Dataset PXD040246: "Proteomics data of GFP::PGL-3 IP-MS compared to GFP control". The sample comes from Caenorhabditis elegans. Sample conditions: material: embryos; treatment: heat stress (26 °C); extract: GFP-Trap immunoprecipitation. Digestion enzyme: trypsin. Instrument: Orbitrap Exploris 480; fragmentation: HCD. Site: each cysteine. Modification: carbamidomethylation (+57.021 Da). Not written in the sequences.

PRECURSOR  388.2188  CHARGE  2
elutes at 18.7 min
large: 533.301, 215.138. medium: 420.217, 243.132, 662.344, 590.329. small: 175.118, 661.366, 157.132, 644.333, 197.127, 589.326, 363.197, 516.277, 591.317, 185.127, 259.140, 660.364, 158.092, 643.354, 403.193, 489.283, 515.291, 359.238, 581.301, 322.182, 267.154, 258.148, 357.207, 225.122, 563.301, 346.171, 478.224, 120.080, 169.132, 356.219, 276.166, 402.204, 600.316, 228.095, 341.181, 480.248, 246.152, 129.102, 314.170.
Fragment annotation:
175.118 → y1+
276.166 → y2+
363.197 → y3+
420.217 → y4+
533.301 → y5+
267.154 → y5++
662.344 → y6+
243.132 → b2+
356.219 → b3+
158.092 → y1-NH3+
259.140 → y2-NH3+
346.171 → y3-NH3+
402.204 → y4-H2O+
403.193 → y4-NH3+
515.291 → y5-H2O+
516.277 → y5-NH3+
258.148 → y5-H2O++
644.333 → y6-H2O+
225.122 → b2-H2O+
215.138 → a2+
Possible identities:
#1 LELGSTR: near certain
Chemical formula: C32H58N10O12 | Precursor mass error: -0.7 ppm | Intensity explained: 82% | Bonds covered: 6 of 6 | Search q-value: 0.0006 | Organism: Caenorhabditis elegans | Order not shown by the fragments: none